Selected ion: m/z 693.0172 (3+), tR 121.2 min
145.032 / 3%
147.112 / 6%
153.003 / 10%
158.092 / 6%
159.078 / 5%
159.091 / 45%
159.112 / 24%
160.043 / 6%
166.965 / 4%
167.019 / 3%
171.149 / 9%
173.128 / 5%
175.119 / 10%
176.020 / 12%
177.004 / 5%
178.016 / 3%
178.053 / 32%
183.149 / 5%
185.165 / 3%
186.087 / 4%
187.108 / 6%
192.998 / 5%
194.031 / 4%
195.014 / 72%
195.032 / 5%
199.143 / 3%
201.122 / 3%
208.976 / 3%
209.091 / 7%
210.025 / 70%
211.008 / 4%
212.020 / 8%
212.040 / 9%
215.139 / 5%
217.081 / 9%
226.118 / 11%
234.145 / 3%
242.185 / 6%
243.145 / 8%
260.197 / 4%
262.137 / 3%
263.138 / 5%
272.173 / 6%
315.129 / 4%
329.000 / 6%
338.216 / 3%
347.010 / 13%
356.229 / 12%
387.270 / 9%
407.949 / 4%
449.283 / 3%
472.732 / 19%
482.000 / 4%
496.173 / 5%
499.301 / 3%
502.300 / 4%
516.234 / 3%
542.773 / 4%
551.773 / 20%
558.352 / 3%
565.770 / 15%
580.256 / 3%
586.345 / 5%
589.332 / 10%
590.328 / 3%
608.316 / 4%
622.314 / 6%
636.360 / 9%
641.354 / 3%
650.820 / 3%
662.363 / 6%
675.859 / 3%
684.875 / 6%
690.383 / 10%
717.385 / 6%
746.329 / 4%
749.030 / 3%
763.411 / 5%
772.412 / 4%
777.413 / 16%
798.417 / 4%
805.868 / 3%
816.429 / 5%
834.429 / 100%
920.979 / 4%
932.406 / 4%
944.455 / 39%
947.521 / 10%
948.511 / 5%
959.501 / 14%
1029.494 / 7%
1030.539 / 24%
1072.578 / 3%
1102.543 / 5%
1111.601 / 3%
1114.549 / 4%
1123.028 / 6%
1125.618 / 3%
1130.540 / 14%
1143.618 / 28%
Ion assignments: y1 at 175.119 | y3 at 387.270 | y4 at 502.300 | y5 at 589.332 | y6 at 690.383 | y7 at 777.413 | y8 at 834.429 | y9 at 947.521 | b2 at 199.143 | b4 at 449.283 | b5 at 586.345 | b7 at 772.412 | b9 at 944.455 | b9^2 at 472.732 | b10 at 1130.540 | b10^2 at 565.770 | b11^2 at 622.314 | b12^2 at 650.820 | y1-17 at 158.092 | y8-18 at 816.429 | y15-18^2 at 805.868 | a2 at 171.149 | a5 at 558.352 | a10 at 1102.543 | W immonium at 159.091
Best candidate: VVLHHGEGDWLGSTSDVIR
Posterior probability: 99%
Chemical formula: C91H141N27O29; Intensity explained: 36%; Bond coverage: 13 of 18; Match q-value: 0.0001; Observed mass: 2076.030 Da; Order taken from the database: L3-H4, G6-E7, G8-D9, V17-I18

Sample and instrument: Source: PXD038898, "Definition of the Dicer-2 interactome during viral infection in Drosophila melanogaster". organism=Drosophila melanogaster. The study maps in vivo protein partners of Dicer-2 in adult fruit flies by anti-GFP immunoprecipitation and mass spectrometry. Dicer-2 null flies complemented with wild-type, helicase-mutant or RNase III-mutant GFP::Dicer-2 were compared with control lines (wild-type and GFP-expressing) after mock (TRIS) or Drosophila C virus injection, in triplicate. Conditions of this sample: material: whole adult flies; extract: anti-GFP immunoprecipitate. Digestion of the proteins employed trypsin. Instrument for these spectra: Q Exactive.